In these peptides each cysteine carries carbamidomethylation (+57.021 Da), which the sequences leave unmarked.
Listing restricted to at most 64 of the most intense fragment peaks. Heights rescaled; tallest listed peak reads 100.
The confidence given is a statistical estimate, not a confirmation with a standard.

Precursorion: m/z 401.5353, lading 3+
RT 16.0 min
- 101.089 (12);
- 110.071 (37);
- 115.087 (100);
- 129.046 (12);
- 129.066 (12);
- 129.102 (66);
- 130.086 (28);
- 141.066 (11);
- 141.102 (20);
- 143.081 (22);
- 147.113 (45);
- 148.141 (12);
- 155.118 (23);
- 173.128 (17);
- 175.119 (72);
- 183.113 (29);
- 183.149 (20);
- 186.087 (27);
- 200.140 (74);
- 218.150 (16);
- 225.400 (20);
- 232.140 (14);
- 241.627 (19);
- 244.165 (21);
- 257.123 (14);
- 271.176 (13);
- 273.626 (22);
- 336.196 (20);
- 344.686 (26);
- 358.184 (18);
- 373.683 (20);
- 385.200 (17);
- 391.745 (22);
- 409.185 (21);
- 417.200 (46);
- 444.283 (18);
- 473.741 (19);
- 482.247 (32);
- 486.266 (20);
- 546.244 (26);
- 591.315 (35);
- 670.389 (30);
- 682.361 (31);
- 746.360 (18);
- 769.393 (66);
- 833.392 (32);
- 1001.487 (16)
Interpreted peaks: [(175.12, "y1"), (409.19, "y3"), (546.24, "y4"), (273.63, "y4++"), (746.36, "y6"), (373.68, "y6++"), (833.39, "y7"), (417.20, "y7++"), (473.74, "y8++"), (143.08, "b2"), (257.12, "b3"), (482.25, "y4-CH4SO"), (241.63, "y4-CH4SO++"), (682.36, "y6-CH4SO"), (769.39, "y7-CH4SO"), (385.20, "y7-CH4SO++"), (115.09, "a2"), (110.07, "H immonium")]
Match: AANISSIHSM(ox)R
Confidence: 99%
Modified residues: oxidation on M10; Molecular formula: C48H83N17O17S; Monoisotopic mass: 1201.5874 Da; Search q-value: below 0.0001; Measured neutral mass: 1201.584 Da; Residues the ladder does not order: S6-I7, S9-M10

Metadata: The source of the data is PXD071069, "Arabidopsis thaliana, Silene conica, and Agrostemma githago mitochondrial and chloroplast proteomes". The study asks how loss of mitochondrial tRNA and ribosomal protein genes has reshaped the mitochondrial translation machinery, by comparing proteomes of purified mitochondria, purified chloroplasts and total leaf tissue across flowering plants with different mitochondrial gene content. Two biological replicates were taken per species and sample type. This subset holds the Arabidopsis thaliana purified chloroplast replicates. Percoll-gradient chloroplasts from rosette leaves; lysis with PreOmics iST buffer, S-trap trypsin digestion; nanoLC (EASY-nLC 1200, Aurora 25 cm C18, 160 min gradient) on Q Exactive HF, positive ESI, data-dependent top-12 MS/MS; label-free quantification. Recorded for this sample: organism: Arabidopsis thaliana; strain: Col-0; material: purified chloroplasts from rosette leaves; time: about 9 weeks after sowing; medium: potting mix, short day (10 h light); extract: PreOmics iST lysis, S-trap tryptic digest. Digested with trypsin. The measurements used Q Exactive HF as the mass spectrometer and HCD for fragmentation.